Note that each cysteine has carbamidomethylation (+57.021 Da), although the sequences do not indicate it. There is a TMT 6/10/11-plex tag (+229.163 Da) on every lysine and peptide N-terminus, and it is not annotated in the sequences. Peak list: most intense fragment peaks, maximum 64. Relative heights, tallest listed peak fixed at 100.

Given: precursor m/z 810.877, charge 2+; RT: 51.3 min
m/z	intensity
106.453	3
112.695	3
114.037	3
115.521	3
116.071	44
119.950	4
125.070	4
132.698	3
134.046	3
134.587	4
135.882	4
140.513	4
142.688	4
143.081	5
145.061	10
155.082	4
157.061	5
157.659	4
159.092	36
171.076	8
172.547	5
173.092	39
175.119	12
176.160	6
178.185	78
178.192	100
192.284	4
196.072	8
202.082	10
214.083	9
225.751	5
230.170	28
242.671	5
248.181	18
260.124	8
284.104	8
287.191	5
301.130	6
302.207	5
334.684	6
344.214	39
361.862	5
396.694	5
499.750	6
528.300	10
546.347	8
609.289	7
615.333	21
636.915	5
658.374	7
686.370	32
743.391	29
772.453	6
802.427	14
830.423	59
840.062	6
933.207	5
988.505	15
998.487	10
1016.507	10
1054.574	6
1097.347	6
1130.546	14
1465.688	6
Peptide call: NPSSAGSWNSGSSGP - 99%
Molecular formula: C64[13C]4H102N19[15N]O26 | Calculated mass: 1619.7379 Da | Explained intensity: 52% | Cleavages seen: 11 of 14 | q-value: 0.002 | From protein: Fibrinogen alpha chain (FGA, P02671) | Peptide ends: one end was not made by the enzyme
Peak identities:
106.453	3	unknown
112.695	3	unknown
114.037	3	unknown
115.521	3	unknown
116.071	44	y1
119.950	4	unknown
125.070	4	unknown
132.698	3	unknown
134.046	3	unknown
134.587	4	unknown
135.882	4	unknown
140.513	4	unknown
142.688	4	unknown
143.081	5	unknown
145.061	10	int(GS)
155.082	4	y2-H2O
157.061	5	unknown
157.659	4	unknown
159.092	36	imm. W
171.076	8	unknown
172.547	5	unknown
173.092	39	y2
175.119	12	unknown
176.160	6	unknown
178.185	78	unknown
178.192	100	unknown
192.284	4	unknown
196.072	8	unknown
202.082	10	int(NS)
214.083	9	unknown
225.751	5	unknown
230.170	28	whole tag
242.671	5	unknown
248.181	18	unknown
260.124	8	y3
284.104	8	unknown
287.191	5	unknown
301.130	6	int(WN)
302.207	5	unknown
334.684	6	unknown
344.214	39	b1
361.862	5	unknown
396.694	5	unknown
499.750	6	unknown
528.300	10	b3
546.347	8	unknown
609.289	7	unknown
615.333	21	b4
636.915	5	unknown
658.374	7	a5
686.370	32	b5
743.391	29	b6
772.453	6	unknown
802.427	14	a7
830.423	59	b7
840.062	6	unknown
933.207	5	unknown
988.505	15	a8
998.487	10	b8-H2O
1016.507	10	b8
1054.574	6	unknown
1097.347	6	unknown
1130.546	14	b9
1465.688	6	unknown

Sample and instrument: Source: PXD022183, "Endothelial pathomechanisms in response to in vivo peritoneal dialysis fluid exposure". The sample under study is from Homo sapiens. enzyme=trypsin. Recorded with HCD fragmentation (instrument: Q Exactive).